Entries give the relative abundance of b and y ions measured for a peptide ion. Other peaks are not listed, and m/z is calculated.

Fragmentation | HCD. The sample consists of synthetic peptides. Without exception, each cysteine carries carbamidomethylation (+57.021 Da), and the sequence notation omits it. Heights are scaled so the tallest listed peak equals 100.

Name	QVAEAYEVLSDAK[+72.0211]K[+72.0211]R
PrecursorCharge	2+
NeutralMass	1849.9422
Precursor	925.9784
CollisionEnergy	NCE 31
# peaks
    175.119 100 y1
    228.134 95 b2
    299.171 27 b3
    375.235 29 y2
    428.214 19 b4
    499.251 30 b5
    595.325 5 y9++
    646.388 53 y4
    662.314 7 b6
    761.415 26 y5
    791.357 4 b7
    812.415 9 y13++
    838.923 12 b14++
    848.447 82 y6
    961.531 68 y7
    1060.600 80 y8
    1189.642 67 y9
    1352.706 32 y10
    1423.743 38 y11
    1552.785 14 y12
    1623.822 20 y13

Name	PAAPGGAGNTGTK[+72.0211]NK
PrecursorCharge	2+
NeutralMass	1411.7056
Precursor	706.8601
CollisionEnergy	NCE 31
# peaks
    147.113 25 y1
    169.097 100 b2
    240.134 81 b3
    261.156 12 y2
    337.187 3 b4
    394.208 2 b5
    446.230 1 y8++
    451.230 3 b6
    461.272 3 y3
    481.749 1 y9++
    510.259 1 y10++
    522.267 6 b7
    538.770 1 y11++
    562.320 5 y4
    579.289 4 b8
    587.297 100 y12++
    619.341 8 y5
    622.815 31 y13++
    693.331 3 b9
    720.389 9 y6
    794.379 2 b10
    834.432 4 y7
    851.401 1 b11
    891.453 13 y8
    962.490 5 y9
    1019.512 9 y10
    1076.533 14 y11
    1152.564 2 b13
    1173.586 70 y12
    1244.623 9 y13
    1315.660 4 y14

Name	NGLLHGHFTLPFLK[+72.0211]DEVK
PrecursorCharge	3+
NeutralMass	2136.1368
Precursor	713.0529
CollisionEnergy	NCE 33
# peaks
    147.113 19 y1
    172.072 17 b2
    246.181 15 y2
    285.156 21 b3
    365.193 13 b7++
    375.224 4 y3
    438.727 15 b8++
    475.763 6 y7++
    489.251 27 b9++
    490.251 15 y4
    524.290 36 y8++
    535.299 5 b5
    545.793 6 b10++
    592.320 4 b6
    690.367 24 y5
    729.379 16 b7
    803.451 32 y6
    876.448 10 b8
    927.001 4 y15++
    950.519 30 y7
    977.495 10 b9
    1047.572 100 y8
    1090.579 12 b10
    1160.656 8 y9
    1261.704 8 y10